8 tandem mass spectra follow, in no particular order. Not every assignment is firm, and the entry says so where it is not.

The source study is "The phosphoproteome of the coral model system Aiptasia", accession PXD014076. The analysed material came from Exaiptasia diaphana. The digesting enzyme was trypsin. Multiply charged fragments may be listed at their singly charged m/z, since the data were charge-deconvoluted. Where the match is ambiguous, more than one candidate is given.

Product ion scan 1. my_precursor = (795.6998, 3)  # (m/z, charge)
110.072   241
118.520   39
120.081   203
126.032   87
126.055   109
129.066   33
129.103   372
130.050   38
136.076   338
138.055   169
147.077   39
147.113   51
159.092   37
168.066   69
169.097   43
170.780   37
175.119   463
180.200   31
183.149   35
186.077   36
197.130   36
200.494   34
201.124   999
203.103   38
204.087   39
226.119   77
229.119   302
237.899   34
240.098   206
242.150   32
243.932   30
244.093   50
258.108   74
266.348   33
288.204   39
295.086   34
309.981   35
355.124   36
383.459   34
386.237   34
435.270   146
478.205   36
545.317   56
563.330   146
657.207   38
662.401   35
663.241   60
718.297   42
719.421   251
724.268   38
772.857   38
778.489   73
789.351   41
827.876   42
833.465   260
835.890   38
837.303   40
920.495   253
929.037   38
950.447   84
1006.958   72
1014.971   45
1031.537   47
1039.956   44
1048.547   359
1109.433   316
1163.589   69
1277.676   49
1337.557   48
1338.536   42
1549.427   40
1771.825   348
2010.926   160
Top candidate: DLEQQTQEDIDQSNGVQFIR, carrying a sodium ion in place of a proton (+21.982 Da) at an undetermined site (90%)
Measured neutral mass: 2384.078 Da
Marked peaks:
175.119: y1
288.204: y2
435.270: y3
563.330: y4
662.401: y5
719.421: y6
833.465: y7
920.495: y8
1048.547: y9
1163.589: y10
835.890: y14^2
1771.825: y15
950.447: y16^2
229.119: b2
1109.433: b9
1337.557: b11
545.317: y4-H2O
1031.537: y9-NH3
2010.926: y17-NH3
201.124: a2
240.098: EQ-H2O internal
244.093: DQ internal
258.108: EQ internal
120.081: imm(F)

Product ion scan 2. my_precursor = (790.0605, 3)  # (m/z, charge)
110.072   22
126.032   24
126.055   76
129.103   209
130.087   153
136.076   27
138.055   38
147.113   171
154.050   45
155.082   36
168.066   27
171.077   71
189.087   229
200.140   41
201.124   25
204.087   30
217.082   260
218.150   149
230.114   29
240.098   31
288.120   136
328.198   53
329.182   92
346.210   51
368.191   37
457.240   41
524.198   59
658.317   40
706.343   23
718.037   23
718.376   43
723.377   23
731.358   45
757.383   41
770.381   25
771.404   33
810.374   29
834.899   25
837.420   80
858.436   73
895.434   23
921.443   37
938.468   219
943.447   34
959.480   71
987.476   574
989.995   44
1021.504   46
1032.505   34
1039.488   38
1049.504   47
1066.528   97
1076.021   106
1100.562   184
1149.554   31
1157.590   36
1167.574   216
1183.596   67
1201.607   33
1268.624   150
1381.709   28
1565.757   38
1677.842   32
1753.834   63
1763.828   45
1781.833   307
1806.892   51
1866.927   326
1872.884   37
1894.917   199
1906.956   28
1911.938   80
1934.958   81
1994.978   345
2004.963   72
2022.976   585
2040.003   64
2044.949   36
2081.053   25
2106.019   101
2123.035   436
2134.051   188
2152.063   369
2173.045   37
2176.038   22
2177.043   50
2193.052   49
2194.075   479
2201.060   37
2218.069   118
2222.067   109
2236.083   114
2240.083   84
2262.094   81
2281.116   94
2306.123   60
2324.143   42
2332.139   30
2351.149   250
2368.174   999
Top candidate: no confident match
Measured neutral mass: 2367.160 Da

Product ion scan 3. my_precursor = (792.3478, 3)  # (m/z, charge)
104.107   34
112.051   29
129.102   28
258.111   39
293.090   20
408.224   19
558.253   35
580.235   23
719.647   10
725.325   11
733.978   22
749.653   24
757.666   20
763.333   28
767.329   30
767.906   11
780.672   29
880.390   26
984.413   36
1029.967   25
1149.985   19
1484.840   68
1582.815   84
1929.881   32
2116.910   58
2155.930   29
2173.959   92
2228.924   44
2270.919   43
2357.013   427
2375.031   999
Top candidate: SNDEAVKELTENNSPVSDFNK with a calcium ion in place of two protons (+37.947 Da); the site is not settled (40%) or none of these (60%)
Measured neutral mass: 2374.022 Da
Marked peaks:
408.224: y3
580.235: y10^2
880.390: y15^2
1929.881: y17
1029.967: y18^2
2173.959: y19
725.325: y19^3
763.333: y20^3
984.413: b18^2
2228.924: b20
129.102: y1-H2O
2155.930: y19-H2O
2375.031: parent

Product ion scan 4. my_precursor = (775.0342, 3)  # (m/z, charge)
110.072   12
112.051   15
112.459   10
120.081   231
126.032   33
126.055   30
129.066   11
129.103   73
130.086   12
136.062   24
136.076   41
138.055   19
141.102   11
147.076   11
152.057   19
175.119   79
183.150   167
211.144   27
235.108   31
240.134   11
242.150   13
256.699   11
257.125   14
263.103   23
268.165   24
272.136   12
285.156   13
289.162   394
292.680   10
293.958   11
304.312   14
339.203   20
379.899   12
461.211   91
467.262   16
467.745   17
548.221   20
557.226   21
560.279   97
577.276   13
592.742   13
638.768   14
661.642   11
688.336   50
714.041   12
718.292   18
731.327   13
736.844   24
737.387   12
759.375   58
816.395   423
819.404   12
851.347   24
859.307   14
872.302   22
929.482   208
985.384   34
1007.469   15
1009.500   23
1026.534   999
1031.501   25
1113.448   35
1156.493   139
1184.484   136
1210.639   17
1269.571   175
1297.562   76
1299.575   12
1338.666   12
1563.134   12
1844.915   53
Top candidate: FDTDNQEIQALPLGAQVGDNR with a sodium ion in place of a proton (+21.982 Da) (unlocalised) (90%)
Measured neutral mass: 2322.081 Da
Marked peaks:
175.119: y1
289.162: y2
461.211: y4
560.279: y5
688.336: y6
759.375: y7
816.395: y8
929.482: y9
1026.534: y10
1844.915: y17
263.103: b2
872.302: b7
985.384: b8
1113.448: b9
1184.484: b10
1297.562: b11
272.136: y2-NH3
1009.500: y10-NH3
235.108: a2
1156.493: a10
1269.571: a11
129.066: GA internal
183.150: LP-CO internal
211.144: LP internal
242.150: IQ internal
257.125: GAQ internal
268.165: PLG internal
285.156: QVG internal
339.203: PLGA internal
467.262: PLGAQ internal
120.081: imm(F)

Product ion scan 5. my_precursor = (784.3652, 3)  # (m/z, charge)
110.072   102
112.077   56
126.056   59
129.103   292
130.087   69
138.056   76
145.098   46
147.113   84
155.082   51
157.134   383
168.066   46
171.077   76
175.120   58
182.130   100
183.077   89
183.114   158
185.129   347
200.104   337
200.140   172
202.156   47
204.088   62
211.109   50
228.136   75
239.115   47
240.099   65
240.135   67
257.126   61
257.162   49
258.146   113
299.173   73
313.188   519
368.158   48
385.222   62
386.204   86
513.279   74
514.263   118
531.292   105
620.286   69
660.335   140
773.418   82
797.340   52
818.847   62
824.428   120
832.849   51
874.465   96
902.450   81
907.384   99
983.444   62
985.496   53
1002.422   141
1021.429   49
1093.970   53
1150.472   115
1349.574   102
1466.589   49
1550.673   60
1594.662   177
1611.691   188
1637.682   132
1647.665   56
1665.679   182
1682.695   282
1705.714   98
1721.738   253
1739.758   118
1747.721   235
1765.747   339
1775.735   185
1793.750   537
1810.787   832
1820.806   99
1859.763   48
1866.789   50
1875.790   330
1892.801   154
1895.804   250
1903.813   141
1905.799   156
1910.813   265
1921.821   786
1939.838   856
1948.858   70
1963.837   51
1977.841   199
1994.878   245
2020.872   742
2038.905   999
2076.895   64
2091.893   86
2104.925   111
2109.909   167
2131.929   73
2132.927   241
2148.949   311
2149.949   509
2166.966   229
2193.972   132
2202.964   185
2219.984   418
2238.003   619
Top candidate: IAQVEAQNEEAQQTIEQQQK, carrying a calcium ion in place of two protons (+37.947 Da) at an undetermined site (90%)
Measured neutral mass: 2350.074 Da
Marked peaks:
147.113: y1
531.292: y4
660.335: y5
773.418: y6
874.465: y7
1611.691: y13
1739.758: y14
1810.787: y15
1939.838: y16
2038.905: y17
2166.966: y18
2238.003: y19
185.129: b2
313.188: b3
1150.472: b10
1349.574: b12
1820.806: b16
1948.858: b17
129.103: y1-H2O
130.087: y1-NH3
257.162: y2-H2O
258.146: y2-NH3
385.222: y3-H2O
386.204: y3-NH3
513.279: y4-H2O
514.263: y4-NH3
985.496: y8-NH3
1594.662: y13-NH3
797.340: y13-H2O^2
1721.738: y14-H2O
1921.821: y16-H2O
2148.949: y18-H2O
2149.949: y18-NH3
2219.984: y19-H2O
157.134: a2
200.104: AQ internal
200.140: QV-CO internal
228.136: QV internal
257.126: QQ internal
299.173: AQV internal

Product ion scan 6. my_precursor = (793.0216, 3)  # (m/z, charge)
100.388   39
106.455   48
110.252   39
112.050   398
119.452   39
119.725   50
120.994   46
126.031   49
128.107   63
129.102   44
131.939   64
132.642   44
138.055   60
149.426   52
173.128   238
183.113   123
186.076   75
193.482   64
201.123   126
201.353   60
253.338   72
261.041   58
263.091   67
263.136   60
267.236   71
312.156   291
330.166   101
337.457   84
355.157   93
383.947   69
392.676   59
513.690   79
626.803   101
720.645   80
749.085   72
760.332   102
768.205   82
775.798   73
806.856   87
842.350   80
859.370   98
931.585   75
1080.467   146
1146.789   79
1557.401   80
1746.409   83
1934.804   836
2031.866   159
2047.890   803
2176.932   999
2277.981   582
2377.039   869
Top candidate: VTELSMSLNDSNNTSQTLQEK, carrying a calcium ion in place of two protons (+37.947 Da) at an undetermined site (40%) or none of these (60%)
Measured neutral mass: 2376.043 Da
Marked peaks:
392.676: y6^2
1934.804: y17
2047.890: y18
2176.932: y19
2277.981: y20
201.123: b2
330.166: b3
129.102: y1-H2O
183.113: b2-H2O
312.156: b3-H2O
173.128: a2
2377.039: parent

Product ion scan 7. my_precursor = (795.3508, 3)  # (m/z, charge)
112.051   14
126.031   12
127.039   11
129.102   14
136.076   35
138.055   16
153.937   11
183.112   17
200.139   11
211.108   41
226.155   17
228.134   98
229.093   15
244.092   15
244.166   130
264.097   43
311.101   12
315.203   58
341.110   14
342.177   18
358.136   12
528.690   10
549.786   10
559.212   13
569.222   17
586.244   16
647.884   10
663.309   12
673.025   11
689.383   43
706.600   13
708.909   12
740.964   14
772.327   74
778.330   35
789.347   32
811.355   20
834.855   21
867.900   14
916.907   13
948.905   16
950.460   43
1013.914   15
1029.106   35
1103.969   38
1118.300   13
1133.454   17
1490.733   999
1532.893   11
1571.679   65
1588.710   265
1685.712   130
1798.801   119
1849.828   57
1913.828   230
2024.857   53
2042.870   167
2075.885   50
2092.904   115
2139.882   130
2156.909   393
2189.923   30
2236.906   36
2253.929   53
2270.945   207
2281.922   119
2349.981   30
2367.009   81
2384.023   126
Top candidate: INNEDLNNNNQENM(+15.99)TSSVAPK with a sodium ion in place of a proton (+21.982 Da) (unlocalised) (90%)
Measured neutral mass: 2383.031 Da
Marked peaks:
244.166: y2
315.203: y3
689.383: y7
950.460: y9
1571.679: y14
1685.712: y15
1798.801: y16
1913.828: y17
2042.870: y18
2156.909: y19
2270.945: y20
228.134: b2
342.177: b3
586.244: b5
129.102: y1-H2O
226.155: y2-H2O
834.855: y15-NH3^2
1849.828: y17-CH4SO
948.905: y17-NH3^2
2024.857: y18-H2O
2092.904: y19-CH4SO
2139.882: y19-NH3
2253.929: y20-NH3
211.108: b2-NH3
569.222: b5-NH3
200.139: a2
789.347: parent-H2O^3
229.093: NN internal
244.092: NE internal
358.136: NNE internal

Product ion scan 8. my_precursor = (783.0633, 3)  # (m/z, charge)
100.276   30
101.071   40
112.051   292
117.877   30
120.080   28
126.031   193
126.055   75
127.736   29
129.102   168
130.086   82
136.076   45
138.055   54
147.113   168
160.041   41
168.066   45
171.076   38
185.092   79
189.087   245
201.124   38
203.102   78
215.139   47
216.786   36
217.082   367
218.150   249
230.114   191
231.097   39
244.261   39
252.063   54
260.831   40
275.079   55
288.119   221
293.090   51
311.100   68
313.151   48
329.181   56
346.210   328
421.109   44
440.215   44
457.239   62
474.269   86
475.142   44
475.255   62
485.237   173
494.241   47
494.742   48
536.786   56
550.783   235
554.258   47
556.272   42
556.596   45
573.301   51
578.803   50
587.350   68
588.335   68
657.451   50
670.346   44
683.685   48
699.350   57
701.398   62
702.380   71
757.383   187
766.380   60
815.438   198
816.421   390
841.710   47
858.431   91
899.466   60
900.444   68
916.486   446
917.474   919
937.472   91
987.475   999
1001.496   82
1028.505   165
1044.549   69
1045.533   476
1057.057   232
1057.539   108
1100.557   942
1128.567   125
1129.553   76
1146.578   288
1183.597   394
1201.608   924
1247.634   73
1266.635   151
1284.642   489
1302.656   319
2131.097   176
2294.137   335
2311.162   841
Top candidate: SEAVDRVTELTTQTNN(+0.98)LQQAK (60%) or SEAVDRVTELTTQTN(+0.98)NLQQAK (20%) or SEAVDRVTELTTQTNNLQ(+0.98)QAK (15%)
Measured neutral mass: 2346.168 Da
Marked peaks, taking the likeliest candidate:
147.113: y1
218.150: y2
346.210: y3
474.269: y4
587.350: y5
702.380: y6
816.421: y7
917.474: y8
1045.533: y9
1146.578: y10
1247.634: y11
2131.097: y19
217.082: b2
288.119: b3
757.383: b7
858.431: b8
987.475: b9
494.241: b9^2
1100.557: b10
550.783: b10^2
1201.608: b11
1302.656: b12
766.380: b14^2
937.472: b17^2
1001.496: b18^2
129.102: y1-H2O
130.086: y1-NH3
201.124: y2-NH3
329.181: y3-NH3
457.239: y4-NH3
899.466: y8-H2O
900.444: y8-NH3
1028.505: y9-NH3
1128.567: y10-H2O
1129.553: y10-NH3
1057.057: y19-H2O^2
1057.539: y19-NH3^2
485.237: b9-H2O^2
1183.597: b11-H2O
1284.642: b12-H2O
189.087: a2
185.092: TT-H2O internal
203.102: TT internal
215.139: LT internal
230.114: TQ internal
231.097: TE internal
101.071: imm(Q)
494.742: b9^2+i